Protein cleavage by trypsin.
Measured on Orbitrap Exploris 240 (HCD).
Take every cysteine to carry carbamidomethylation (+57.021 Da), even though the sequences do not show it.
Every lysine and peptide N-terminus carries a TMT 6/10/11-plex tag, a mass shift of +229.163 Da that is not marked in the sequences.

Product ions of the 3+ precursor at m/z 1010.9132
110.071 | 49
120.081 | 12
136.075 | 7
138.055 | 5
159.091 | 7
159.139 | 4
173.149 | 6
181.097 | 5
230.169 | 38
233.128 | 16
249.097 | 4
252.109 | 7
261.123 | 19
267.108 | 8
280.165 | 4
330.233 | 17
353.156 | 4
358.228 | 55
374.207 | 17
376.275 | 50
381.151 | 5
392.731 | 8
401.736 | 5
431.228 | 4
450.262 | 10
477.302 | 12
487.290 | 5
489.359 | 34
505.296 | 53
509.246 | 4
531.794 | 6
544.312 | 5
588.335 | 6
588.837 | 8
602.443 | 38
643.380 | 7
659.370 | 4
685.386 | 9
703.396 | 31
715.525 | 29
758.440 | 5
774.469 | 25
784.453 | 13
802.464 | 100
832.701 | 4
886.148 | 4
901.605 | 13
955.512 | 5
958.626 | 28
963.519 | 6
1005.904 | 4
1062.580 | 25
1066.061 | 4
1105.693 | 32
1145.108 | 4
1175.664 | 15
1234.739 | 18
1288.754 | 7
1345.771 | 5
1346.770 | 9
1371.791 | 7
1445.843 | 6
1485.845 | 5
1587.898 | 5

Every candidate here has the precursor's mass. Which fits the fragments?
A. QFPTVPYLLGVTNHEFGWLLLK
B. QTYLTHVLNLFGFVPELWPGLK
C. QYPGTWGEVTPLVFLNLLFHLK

Final answer: A, QFPTVPYLLGVTNHEFGWLLLK. b and y ions matched to peaks: 19 for A, 3 for B and 3 for C.

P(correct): 99%
Peak assignments: b5 = 802.464 | b1 = 358.228 | b2 = 505.296 | y1 = 376.275 | immonium H = 110.071 | y3 = 602.443 | tag ion = 230.169 | y2 = 489.359 | y7 = 1105.693 | b4 = 703.396 | y4 = 715.525 | y6 = 958.626 | b7 = 1062.580 | a5 = 774.469 | PY internal = 261.123 | y8 = 1234.739 | PYL internal = 374.207 | a1 = 330.233 | PY-CO internal = 233.128 | b8 = 1175.664 | y5 = 901.605 | b5-H2O = 784.453 | immonium F = 120.081 | a2 = 477.302 | b4-H2O = 685.386 | HE internal = 267.108 | y9 = 1371.791 | immonium Y = 136.075 | b9 = 1288.754 | NH internal = 252.109 | immonium W = 159.091 | PYLLGV internal = 643.380 | b15 2+ = 963.519 | b10 = 1345.771 | PYLLG internal = 544.312 | b2-H2O = 487.290 | NHE internal = 381.151 | y10 = 1485.845 | TNH internal = 353.156 | HE-H2O internal = 249.097